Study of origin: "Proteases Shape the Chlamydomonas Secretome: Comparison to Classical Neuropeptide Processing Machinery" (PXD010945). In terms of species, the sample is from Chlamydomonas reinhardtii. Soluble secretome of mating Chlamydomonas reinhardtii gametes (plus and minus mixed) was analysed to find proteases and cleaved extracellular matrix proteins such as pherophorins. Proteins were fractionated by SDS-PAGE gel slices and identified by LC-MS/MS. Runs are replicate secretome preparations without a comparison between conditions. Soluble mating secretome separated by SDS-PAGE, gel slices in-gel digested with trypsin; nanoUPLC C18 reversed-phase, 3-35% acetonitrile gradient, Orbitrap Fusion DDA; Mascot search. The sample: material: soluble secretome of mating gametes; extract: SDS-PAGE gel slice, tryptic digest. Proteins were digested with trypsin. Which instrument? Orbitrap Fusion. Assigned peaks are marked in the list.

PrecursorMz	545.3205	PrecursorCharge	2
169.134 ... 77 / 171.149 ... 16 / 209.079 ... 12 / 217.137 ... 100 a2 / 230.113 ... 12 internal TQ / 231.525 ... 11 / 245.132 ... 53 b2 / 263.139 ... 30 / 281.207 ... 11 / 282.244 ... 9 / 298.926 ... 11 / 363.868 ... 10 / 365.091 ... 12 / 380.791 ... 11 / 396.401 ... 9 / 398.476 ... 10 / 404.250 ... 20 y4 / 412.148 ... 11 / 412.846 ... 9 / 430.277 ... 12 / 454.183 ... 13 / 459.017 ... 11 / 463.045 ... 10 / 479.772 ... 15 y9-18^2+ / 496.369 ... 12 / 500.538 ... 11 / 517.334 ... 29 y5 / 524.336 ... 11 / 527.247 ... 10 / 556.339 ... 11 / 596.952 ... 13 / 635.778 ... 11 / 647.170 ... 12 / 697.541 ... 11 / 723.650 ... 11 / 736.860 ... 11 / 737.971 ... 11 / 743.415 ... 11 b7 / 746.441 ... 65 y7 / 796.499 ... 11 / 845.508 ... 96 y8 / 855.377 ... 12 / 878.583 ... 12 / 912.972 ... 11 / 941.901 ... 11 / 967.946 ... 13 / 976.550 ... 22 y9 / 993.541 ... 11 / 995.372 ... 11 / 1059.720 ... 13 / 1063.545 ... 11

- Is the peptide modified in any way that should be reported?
  No.

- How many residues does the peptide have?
  10 amino acid residues.

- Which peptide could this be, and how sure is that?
  LMVTQLGLSK
Est. probability: 99%
Other possibilities: -

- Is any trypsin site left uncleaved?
  Zero missed sites.

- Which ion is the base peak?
  The m/z 217.137 peak is a2, meaning the first 2 residues (LM), charge 1+, minus CO.

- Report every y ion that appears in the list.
  y4, y5, y7, y8 and y9.